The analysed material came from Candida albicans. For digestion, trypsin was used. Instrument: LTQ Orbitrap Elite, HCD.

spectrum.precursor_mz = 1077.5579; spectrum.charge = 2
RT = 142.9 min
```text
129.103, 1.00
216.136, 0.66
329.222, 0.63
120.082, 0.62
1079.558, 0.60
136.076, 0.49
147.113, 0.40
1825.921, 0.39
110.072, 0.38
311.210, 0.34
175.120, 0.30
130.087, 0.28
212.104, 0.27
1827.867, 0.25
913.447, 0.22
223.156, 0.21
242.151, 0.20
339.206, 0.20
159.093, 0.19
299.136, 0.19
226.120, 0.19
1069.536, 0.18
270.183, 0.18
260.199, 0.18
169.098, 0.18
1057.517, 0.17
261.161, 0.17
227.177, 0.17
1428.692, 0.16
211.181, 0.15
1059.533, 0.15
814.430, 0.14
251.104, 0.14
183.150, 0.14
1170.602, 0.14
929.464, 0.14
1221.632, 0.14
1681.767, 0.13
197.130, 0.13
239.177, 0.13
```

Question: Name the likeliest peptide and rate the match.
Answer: SKIPNSVEELQDYLDYLK [99%]

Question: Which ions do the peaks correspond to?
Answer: 129.103 = y1-H2O | 130.087 = y1-NH3 | 136.076 = immonium Y | 147.113 = y1 | 212.104 = internal PN | 216.136 = b2 | 242.151 = internal LQ | 260.199 = y2 | 299.136 = internal PNS | 311.210 = b3-H2O | 329.222 = b3 | 814.430 = y6 | 913.447 = y15++ | 929.464 = y7 | 1057.517 = y8 | 1079.558 = b10-H2O | 1170.602 = y9 | 1428.692 = y11 | 1825.921 = y15